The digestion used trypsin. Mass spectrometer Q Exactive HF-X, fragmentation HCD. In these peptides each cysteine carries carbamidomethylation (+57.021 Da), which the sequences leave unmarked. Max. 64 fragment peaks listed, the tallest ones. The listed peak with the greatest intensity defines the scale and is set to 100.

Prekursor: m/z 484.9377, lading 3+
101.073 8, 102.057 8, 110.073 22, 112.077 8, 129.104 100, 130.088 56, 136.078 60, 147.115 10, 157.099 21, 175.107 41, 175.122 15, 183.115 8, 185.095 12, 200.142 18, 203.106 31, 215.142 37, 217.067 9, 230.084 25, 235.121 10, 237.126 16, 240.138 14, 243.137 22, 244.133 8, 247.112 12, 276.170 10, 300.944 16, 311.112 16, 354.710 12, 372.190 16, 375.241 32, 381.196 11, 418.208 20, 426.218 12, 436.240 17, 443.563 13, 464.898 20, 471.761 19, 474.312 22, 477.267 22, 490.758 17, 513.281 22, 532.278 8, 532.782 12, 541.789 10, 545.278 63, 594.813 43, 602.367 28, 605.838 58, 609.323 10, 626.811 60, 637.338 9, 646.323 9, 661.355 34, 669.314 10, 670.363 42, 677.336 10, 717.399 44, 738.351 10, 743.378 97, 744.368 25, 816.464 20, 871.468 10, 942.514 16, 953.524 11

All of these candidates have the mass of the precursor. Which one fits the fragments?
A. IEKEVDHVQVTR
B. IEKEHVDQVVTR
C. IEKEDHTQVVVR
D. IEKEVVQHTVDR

(B)
b and y ions matched to peaks: 11 for A, 15 for B, 7 for C and 8 for D.

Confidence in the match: 0.99
Labelled peaks:
Q immonium	101.073
E immonium	102.057
H immonium	110.073
y1	175.122
a2	215.142
b2	243.137
y2	276.170
y3	375.241
b7(2+)	426.218
y4	474.312
y8(2+)	477.267
y9-H2O(2+)	532.782
y9(2+)	541.789
y5	602.367
y10(2+)	605.838
b5	637.338
y11-H2O(2+)	661.355
y11(2+)	670.363
y6	717.399
y7	816.464
y8	953.524
Probably mixed in: TTYM[Oxidation]AKPNEVER/3 at m/z 485.57, with b2 203.106, y4 532.278, y5 646.323, y6 743.378, y7 871.468, y8 942.514